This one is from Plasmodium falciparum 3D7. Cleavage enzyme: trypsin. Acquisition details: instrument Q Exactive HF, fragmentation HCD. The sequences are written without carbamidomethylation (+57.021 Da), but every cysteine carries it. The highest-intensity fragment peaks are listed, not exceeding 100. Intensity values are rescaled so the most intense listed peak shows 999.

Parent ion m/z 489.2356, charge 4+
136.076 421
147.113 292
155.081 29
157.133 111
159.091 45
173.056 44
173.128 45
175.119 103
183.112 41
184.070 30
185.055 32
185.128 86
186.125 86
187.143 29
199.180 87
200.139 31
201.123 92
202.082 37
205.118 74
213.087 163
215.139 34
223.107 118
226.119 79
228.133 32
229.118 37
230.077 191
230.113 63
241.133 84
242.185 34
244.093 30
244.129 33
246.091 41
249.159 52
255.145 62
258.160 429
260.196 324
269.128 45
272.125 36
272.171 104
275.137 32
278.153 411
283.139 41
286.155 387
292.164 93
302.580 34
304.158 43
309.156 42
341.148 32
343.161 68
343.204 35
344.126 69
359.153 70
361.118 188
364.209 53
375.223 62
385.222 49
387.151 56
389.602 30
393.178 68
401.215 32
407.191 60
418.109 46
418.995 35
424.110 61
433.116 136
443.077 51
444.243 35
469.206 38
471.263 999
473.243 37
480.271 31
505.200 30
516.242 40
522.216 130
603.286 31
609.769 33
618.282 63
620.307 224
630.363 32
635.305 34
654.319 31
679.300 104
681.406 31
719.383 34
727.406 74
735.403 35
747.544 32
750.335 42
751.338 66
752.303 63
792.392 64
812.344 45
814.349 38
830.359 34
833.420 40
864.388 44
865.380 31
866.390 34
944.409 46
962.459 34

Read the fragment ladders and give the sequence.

The neutral mass calculated from the precursor m/z 489.2356 and charge 4+ is 1952.913 Da.

y-ion ladder, read starting at the C-terminus, from H2O plus a proton (19.018):
y1 147.113: +128.095 = K
y2 260.196: +113.083 = L/I
y3 375.223: +115.027 = D
y5 620.307: +245.084 = maybe M + N; order not shown
y6 719.383: +99.076 = V
y7 833.420: +114.037 = N
y8 962.459: +129.039 = E
Subtracting the last y ion from MH+: 991.46 = an open gap

b series, N-terminal residue first, counted from a proton (1.007):
b2 292.164: +291.157 = maybe K + Y; order not shown
b3 407.191: +115.027 = D
b4 522.216: +115.025 = D
b5 635.305: +113.089 = L/I
b6 750.335: +115.030 = D
b7 864.388: +114.053 = N

Given the precursor mass, the b ion at 864.388 and the y ion at 962.459 break bonds that are 128.08 apart: K

Result: <291.157>DDLDNKENV<245.084>DLK, incomplete where a mass is shown. Read L as L or I.

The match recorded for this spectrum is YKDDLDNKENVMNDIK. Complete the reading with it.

291.157: YK, 291.158 by calculation
245.084: MN, 245.083 by calculation
Calculated mass 1952.915 Da; observed 1952.913 Da.

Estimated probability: 99%
Matched peaks: y1 147.113, y2 260.196, y3 375.223, y5 620.307, y6 719.383, y7 833.420, y8 962.459, b2 292.164, b3 407.191, b4 522.216, b5 635.305, b6 750.335, b7 864.388, b10^2 618.282, b15^3 603.286, y2-H2O 242.185, y4-H2O 471.263, b2-NH3 275.137, b4-NH3 505.200, b5-H2O^2 309.156, b10-NH3^2 609.769, internal LDN 343.161, internal KDD 359.153, internal MND 361.118, immonium Y 136.076